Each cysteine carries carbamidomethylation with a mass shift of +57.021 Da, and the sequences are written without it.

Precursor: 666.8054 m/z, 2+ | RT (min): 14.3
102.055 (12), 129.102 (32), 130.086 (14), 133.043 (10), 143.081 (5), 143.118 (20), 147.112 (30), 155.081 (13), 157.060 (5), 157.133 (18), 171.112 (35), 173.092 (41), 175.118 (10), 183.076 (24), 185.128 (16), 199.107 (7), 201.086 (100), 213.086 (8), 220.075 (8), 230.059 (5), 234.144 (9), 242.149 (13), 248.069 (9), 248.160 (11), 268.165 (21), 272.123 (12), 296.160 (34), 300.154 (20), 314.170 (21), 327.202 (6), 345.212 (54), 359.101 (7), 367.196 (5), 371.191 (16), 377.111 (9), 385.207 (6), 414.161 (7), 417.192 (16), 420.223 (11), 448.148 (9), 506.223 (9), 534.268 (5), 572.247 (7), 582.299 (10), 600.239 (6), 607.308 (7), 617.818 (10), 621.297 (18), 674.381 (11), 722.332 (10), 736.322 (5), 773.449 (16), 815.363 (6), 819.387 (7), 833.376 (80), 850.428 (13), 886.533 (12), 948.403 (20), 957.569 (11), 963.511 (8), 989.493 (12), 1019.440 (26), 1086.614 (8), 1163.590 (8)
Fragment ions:
201.09 b2
833.38 y7
173.09 a2
296.16 b3-H2O
129.10 y1-H2O
147.11 y1
1019.44 y9
183.08 b2-H2O
314.17 b3
300.15 int. IAD
948.40 y8
621.30 y5
157.13 int. AI-CO
185.13 int. AI
371.19 int. AIAD
417.19 y7++
130.09 y1-NH3
102.06 a1
420.22 y3
234.14 y2
213.09 int. DP
414.16 int. PN[+0.9840]SN
385.21 b4
815.36 y7-H2O
600.24 int. PN[+0.9840]SNW
367.20 b4-H2O
534.27 y4
736.32 y6
Interpretation: EAIADPN[+0.9840]SNWSK (confidence 99%)
Modified residues: deamidation on N7
Theoretical neutral mass: 1331.5994 Da
Share of listed intensity explained: 59%
Backbone bonds with an ion: 10 of 11
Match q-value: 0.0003
Taxon: Thermoclostridium stercorarium
Observed mass: 1331.596 Da
Order not fixed by the main ion series: E1-A2

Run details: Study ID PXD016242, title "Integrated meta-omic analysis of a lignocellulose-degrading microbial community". Proteins were digested with trypsin. For these measurements the instrument was Q Exactive and fragmentation was done by HCD.